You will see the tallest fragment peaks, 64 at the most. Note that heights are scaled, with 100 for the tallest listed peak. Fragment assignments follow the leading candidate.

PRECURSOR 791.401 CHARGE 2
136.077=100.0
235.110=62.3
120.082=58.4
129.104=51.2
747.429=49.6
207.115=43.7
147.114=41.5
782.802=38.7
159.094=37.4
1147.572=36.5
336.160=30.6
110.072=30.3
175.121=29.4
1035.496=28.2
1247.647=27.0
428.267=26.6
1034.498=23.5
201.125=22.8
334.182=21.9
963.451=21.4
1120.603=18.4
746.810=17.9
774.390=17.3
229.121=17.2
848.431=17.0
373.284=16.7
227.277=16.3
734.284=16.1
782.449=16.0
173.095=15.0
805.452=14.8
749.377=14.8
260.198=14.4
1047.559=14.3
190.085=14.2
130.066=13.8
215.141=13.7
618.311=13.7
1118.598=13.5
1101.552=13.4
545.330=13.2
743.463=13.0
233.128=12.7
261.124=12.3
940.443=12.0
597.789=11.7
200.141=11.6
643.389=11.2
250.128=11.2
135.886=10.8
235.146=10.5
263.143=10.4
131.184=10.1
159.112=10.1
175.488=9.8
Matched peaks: 129.104: y1-18; 136.077: Imm-Y; 147.114: y1; 173.095: b2; 260.198: y2; 336.160: b3; 618.311: y5; 848.431: y7; 963.451: y8; 1034.498: y9; 1035.496: y9+i; 1147.572: y10
Peptide: TAYVLADVMDDQLK
Confidence: near certain
Theoretical neutral mass: 1580.7756 Da; Bond coverage: 9 of 13; Source protein: Protein virilizer homolog (VIRMA, Q69YN4); Protein positions: 1516-1529; Precursor neutral mass: 1580.787 Da; Order taken from the database: T1-A2, V8-M9, D10-Q12
Further peaks fit a co-eluting peptide: AYVEANQM(ox)LGDLIK (2+), giving 235.110: b2; 334.182: b3; 373.284: y3; 805.452: y7; 1047.559: y9; 1118.598: y10; 1247.647: y11

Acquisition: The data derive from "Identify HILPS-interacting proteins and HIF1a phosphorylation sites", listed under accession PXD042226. The sample material stems from Homo sapiens. Proteins were subjected to digestion with trypsin. How were the spectra acquired? On Q Exactive, using HCD.